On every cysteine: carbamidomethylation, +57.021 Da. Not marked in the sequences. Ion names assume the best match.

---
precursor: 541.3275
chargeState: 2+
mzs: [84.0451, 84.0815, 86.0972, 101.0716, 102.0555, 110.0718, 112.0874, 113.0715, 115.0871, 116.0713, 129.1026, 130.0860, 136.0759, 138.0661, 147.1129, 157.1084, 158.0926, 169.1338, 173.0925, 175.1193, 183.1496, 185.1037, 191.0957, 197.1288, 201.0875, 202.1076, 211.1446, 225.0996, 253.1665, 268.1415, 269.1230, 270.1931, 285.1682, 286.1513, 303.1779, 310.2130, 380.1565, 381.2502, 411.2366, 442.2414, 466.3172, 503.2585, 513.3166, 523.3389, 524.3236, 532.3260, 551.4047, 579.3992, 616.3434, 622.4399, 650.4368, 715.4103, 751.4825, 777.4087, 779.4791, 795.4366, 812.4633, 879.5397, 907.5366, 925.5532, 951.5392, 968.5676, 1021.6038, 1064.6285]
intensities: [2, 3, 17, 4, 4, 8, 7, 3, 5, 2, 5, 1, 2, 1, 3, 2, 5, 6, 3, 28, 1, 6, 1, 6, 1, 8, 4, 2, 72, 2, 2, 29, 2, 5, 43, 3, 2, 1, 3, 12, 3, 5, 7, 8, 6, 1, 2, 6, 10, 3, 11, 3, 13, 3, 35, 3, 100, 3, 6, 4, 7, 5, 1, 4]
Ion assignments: y_1 +R 175.12; y_3 +AG 303.18; y_9 968.57; b_2 +IP 211.14; b_3 +V 310.21; b_4 +A 381.25; b_6 +RL 650.44; b_7 +E 779.48; b_9 +AG 907.54; y_1-H2O 157.11; y_1-NH3 158.09; y_3-H2O 285.17; y_3-NH3 286.15; y_9-NH3 951.54; a_2 183.15; a_6 622.44; a_7 751.48; a_9 879.54; prec-H2O^2 532.33; E-H2O immonium 84.05; L/I immonium 86.10; E immonium 102.06; R-NH3 immonium 112.09
Candidate peptides:
- IPVARLEAGR (prob. 0.99)
Modified residues: none; Elemental formula: C47H84N16O13; Calculated monoisotopic mass: 1080.6404 Da; Error: +0.1 ppm; Matched intensity: 37%; Cleavages seen: 7 of 9; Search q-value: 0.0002; Protein match: Pyruvate, phosphate dikinase (ppdK, A0ABY3Z840); Species: Streptomyces rimosus; Order taken from the database: R5-L6, A8-G9

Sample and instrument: The biological source of the sample is Streptomyces rimosus subsp. rimosus. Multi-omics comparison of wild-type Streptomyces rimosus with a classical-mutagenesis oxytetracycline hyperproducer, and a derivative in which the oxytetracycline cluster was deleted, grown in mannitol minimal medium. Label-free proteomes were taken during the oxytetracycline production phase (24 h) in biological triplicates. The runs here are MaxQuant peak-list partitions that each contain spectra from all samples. Recorded for this sample: material: cells. The digest was prepared with trypsin. Mass spectrometer used: Q Exactive HF. These are deconvoluted peaks, so an ion of higher charge, the precursor included, can appear at its 1+ m/z.